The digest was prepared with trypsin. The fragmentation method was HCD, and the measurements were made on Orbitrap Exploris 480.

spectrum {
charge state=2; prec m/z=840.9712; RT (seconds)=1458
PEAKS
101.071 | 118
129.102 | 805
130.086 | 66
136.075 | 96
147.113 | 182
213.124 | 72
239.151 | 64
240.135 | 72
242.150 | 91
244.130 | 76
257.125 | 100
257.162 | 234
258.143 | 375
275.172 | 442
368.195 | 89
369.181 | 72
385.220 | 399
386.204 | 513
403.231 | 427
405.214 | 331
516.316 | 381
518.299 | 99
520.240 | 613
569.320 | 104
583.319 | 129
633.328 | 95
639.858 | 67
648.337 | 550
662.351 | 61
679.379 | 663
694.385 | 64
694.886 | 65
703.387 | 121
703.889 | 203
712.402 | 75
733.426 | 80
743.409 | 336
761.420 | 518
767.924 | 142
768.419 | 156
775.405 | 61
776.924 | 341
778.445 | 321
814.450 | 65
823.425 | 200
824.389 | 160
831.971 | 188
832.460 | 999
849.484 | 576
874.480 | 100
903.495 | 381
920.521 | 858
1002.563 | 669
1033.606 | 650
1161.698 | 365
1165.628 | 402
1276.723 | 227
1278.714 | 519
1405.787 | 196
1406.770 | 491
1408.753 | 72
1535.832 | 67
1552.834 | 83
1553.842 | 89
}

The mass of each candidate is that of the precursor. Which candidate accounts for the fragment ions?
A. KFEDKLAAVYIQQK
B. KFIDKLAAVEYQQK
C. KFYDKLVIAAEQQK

Option A. b and y ions that find a matching peak: 28 for A, 12 for B and 12 for C.

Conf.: 99%
Ion assignments:
ion	m/z
y1	147.113
y2	275.172
y3	403.231
y4	516.316
y5	679.379
y6	778.445
y7	849.484
y8	920.521
y9	1033.606
y10	1161.698
y11	1276.723
y12++	703.387
y13	1552.834
y13++	776.924
b3	405.214
b4	520.240
b5	648.337
b6	761.420
b7	832.460
b8	903.495
b9	1002.563
b10	1165.628
b10++	583.319
b11	1278.714
b11++	639.858
b12	1406.770
b12++	703.889
b13++	767.924
y1-H2O	129.102
y1-NH3	130.086
y2-H2O	257.162
y2-NH3	258.143
y3-H2O	385.220
y3-NH3	386.204
y5-NH3	662.351
y12-H2O++	694.385
b6-H2O	743.409
b7-H2O	814.450
b12-H2O++	694.886
a6	733.426
prec-H2O++	831.971
internal IQ	242.150
internal DK	244.130
internal QQ	257.125
imm. Q	101.071
imm. Y	136.075
b13++ isotope	768.419
y13 isotope	1553.842